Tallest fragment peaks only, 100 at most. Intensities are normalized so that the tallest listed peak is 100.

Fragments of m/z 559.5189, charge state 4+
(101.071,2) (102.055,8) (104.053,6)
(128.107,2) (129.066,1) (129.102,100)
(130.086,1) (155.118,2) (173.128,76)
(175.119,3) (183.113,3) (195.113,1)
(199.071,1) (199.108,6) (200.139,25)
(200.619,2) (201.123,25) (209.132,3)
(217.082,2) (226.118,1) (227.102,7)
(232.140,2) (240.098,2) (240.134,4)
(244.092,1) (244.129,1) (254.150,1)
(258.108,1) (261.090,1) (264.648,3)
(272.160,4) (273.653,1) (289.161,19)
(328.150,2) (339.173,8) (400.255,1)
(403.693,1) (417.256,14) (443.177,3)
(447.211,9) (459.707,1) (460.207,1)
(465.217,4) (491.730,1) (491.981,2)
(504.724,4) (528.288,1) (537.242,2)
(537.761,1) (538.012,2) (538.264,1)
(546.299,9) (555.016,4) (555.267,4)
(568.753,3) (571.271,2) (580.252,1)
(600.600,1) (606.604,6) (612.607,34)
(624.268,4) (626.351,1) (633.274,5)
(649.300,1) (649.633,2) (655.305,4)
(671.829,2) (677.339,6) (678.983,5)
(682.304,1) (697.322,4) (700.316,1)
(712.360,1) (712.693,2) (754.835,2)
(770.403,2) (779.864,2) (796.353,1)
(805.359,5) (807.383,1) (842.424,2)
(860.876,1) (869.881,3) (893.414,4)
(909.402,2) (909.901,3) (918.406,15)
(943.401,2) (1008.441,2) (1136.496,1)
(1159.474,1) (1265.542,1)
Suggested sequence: SLAKPETDKEQDSEMEKGGR
P(correct): 99%
Share of listed intensity explained: 75%
Bond coverage: 19 of 19
Protein match: Nuclear autoantigenic sperm protein (NASP, P49321)
Order not shown by the fragments: none
Assignments: 175.119: y1; 232.140: y2; 289.161: y3; 417.256: y4; 209.132: y4++; 546.299: y5; 273.653: y5++; 677.339: y6; 339.173: y6++; 403.693: y7++; 893.414: y8; 447.211: y8++; 1008.441: y9; 504.724: y9++; 1136.496: y10; 568.753: y10++; 1265.542: y11; 633.274: y11++; 697.322: y12++; 465.217: y12+++; 754.835: y13++; 805.359: y14++; 537.242: y14+++; 869.881: y15++; 580.252: y15+++; 918.406: y16++; 612.607: y16+++; 655.305: y17+++; 491.730: y17++++; 678.983: y18+++; 537.761: y19++++; 201.123: b2; 272.160: b3; 400.255: b4; 626.351: b6; 842.424: b8; 671.829: b12++; 779.864: b14++; 909.901: b16++; 649.633: b17+++; 200.619: y4-NH3++; 528.288: y5-H2O; 264.648: y5-H2O++; 624.268: y11-H2O++; 796.353: y14-H2O++; 860.876: y15-H2O++; 909.402: y16-H2O++; 183.113: b2-H2O; 254.150: b3-H2O; 173.128: a2; 555.016: parent-H2O++++; 555.267: parent-NH3++++; 199.071: int(TD-H2O); 199.108: int(PE-CO); 200.139: int(AK); 217.082: int(TD); 227.102: int(PE); 240.098: int(EQ-H2O); 244.092: int(QD); 244.129: int(DK); 258.108: int(EQ); 261.090: int(EM); 328.150: int(PET); 443.177: int(PETD); 571.271: int(PETDK); 700.316: int(PETDKE); 101.071: Q immonium; 102.055: E immonium; 104.053: M immonium; 491.981: y17++++ iso1; 538.012: y19++++ iso1; 538.264: y19++++ iso2

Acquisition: The sample was sourced from Homo sapiens. The digesting enzyme was trypsin. Spectra were acquired by HCD fragmentation.